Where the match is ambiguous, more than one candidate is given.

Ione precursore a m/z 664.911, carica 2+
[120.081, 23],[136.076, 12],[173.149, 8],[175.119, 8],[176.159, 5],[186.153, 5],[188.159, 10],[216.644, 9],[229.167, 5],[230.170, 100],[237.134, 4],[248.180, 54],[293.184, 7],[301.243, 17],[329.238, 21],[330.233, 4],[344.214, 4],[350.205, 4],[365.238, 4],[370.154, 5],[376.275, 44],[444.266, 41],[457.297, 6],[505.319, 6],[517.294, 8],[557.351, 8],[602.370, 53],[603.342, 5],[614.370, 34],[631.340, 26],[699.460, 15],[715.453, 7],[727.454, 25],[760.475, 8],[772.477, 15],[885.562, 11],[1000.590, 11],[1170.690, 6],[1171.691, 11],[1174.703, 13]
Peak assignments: 230.170 -> whole tag | 301.243 -> a1 | 329.238 -> b1 | 376.275 -> y1 | 444.266 -> b2 | 505.319 -> y2 | 557.351 -> b3 | 602.370 -> y3 | 614.370 -> b4 | 699.460 -> a5 | 715.453 -> y4 | 727.454 -> b5 | 772.477 -> y5 | 885.562 -> y6 | 1000.590 -> y7
Putative IDs:
1. (tmt)-VDLGLPEK(tmt) - high, 99%
Chemical formula: C55[13C]8H107N11[15N]2O17
Calculated mass: 1327.8117 Da
Bonds covered: 7 of 7
Measured neutral mass: 1327.807 Da

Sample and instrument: Sample organism: Homo sapiens. Recorded for this sample: material: lung tissue; clinical group: never-smoker lung adenocarcinoma without EGFR or ALK alteration; extract: tryptic peptides, high-pH reversed-phase fraction, global proteome; fraction: 24. Proteolysis: trypsin. Precursors were fragmented using HCD; instrument: Q Exactive.